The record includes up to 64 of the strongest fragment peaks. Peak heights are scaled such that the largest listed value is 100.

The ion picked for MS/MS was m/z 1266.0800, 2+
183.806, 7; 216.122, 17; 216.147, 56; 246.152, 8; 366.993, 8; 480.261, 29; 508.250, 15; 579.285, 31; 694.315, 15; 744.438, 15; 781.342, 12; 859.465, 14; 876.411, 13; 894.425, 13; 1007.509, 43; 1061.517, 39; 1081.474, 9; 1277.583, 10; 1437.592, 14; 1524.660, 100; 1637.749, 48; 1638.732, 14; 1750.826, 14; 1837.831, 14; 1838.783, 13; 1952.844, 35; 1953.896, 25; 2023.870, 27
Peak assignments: y2 (246.152) | b5 (508.250) | b6 (579.285) | b7 (694.315) | y7 (744.438) | b8 (781.342) | y8 (859.465) | b9-H2O (876.411) | b9 (894.425) | b10 (1007.509) | y10 (1061.517) | y12 (1277.583) | y14 (1524.660) | y15 (1637.749) | y16 (1750.826) | y17 (1837.831)
Interpretation: AGIEHADSLISC[Carbamidomethyl]TDSDDTNALVAR
Chance of being right: 0.90
Elemental formula: C102H167N31O42S | Mass error: -6.0 ppm | Share of listed intensity explained: 61% | Backbone bonds with an ion: 11 of 23 | Protein match: Trk system potassium uptake protein TrkA (IGS65_000920, A0AAX1K2S7) | Location: 61-84 | Organism: Streptococcus mutans

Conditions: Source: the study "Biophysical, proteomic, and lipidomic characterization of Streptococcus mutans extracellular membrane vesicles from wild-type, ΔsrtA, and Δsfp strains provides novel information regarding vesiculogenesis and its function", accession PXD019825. Origin (species): Streptococcus mutans serotype C. Protease: trypsin. Measured on Q Exactive HF.